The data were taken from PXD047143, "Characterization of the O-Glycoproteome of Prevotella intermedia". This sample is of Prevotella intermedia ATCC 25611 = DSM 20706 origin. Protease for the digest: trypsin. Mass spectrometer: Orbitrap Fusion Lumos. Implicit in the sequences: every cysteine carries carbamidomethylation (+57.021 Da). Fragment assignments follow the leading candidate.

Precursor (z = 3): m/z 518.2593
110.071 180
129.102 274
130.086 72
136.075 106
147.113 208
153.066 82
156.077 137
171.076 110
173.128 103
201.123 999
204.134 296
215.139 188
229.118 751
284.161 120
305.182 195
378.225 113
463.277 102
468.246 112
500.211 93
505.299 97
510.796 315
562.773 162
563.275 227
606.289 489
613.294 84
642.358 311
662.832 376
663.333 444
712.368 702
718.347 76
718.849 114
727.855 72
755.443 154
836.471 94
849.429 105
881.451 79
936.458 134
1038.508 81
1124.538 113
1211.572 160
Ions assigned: y1 147.11; y2 204.13; y3 305.18; y4 468.25; y6 712.37; y7 849.43; y8 936.46; y10 1124.54; y10^2 562.77; y11 1211.57; y11^2 606.29; y12^2 662.83; b2 229.12; y1-H2O 129.10; y1-NH3 130.09; y13-H2O^2 718.35; a2 201.12; imm. H 110.07; imm. Y 136.08; y10^2+i 563.28; y12^2+i 663.33; y13-H2O^2+i 718.85
Best hit: VEISSTSHPFYTGK (prob. 99%)
Modifications: none; Error: -0.5 ppm; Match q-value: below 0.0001; Measured neutral mass: 1551.756 Da